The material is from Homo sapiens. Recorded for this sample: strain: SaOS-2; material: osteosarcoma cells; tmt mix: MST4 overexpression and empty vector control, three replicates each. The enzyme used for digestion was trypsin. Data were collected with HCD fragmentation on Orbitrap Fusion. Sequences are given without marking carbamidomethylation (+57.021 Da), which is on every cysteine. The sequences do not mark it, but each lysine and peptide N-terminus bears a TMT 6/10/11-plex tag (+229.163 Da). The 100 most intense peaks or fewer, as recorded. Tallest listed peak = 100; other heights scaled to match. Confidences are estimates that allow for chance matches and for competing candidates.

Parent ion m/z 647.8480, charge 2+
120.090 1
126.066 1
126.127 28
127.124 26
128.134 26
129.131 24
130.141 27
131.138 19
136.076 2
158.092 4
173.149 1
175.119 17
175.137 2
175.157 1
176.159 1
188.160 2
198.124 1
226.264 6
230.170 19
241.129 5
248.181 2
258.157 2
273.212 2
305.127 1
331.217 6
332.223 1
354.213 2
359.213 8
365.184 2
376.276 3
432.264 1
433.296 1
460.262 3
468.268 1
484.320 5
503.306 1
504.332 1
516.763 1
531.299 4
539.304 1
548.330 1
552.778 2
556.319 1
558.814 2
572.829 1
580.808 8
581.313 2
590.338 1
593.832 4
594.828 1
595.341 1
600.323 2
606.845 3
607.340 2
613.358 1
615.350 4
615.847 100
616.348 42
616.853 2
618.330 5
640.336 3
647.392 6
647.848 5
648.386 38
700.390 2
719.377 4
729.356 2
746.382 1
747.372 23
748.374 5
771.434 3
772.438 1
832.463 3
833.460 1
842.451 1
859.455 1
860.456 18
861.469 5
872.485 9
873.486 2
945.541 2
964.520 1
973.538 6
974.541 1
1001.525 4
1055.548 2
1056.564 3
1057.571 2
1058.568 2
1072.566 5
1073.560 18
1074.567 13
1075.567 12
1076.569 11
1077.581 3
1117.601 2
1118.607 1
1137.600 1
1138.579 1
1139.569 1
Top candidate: ETASELLM[Oxidation]R
Estimated probability: 0.99
Mods: oxidation on M8
Molecular formula: C51[13C]4H96N13[15N]O19S
Mass error: +1.0 ppm
Intensity explained: 68%
Bonds covered: 8 of 8
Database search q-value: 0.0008
From protein: Spectrin beta chain, non-erythrocytic 1 (SPTBN1, Q01082)
Protein's organism: Homo sapiens
Observed mass: 1293.681 Da
Peak identities: reporter (126.127), reporter (127.124), reporter (128.134), reporter (129.131), reporter (130.141), reporter (131.138), y1-NH3 (158.092), y1 (175.119), cleaved tag (230.170), y2-CH4SO (258.157), y2-NH3 (305.127), a1 (331.217), a1+i (332.223), b1 (359.213), a2 (432.264), b2 (460.262), a3 (503.306), b3 (531.299), a4 (590.338), b4-H2O (600.323), precursor-CH4SO²⁺ (615.847), precursor-CH4SO²⁺+i (616.348), precursor-CH4SO²⁺+2i (616.853), b4 (618.330), precursor²⁺ (647.848), a5 (719.377), b5-H2O (729.356), y6-H2O (746.382), b5 (747.372), b5+i (748.374), y7-CH4SO (771.434), y7-CH4SO+i (772.438), a6 (832.463), a6+i (833.460), b6-H2O (842.451), b6 (860.456), y8-CH4SO (872.485), y8-CH4SO+i (873.486), a7 (945.541), b7 (973.538), b7+i (974.541)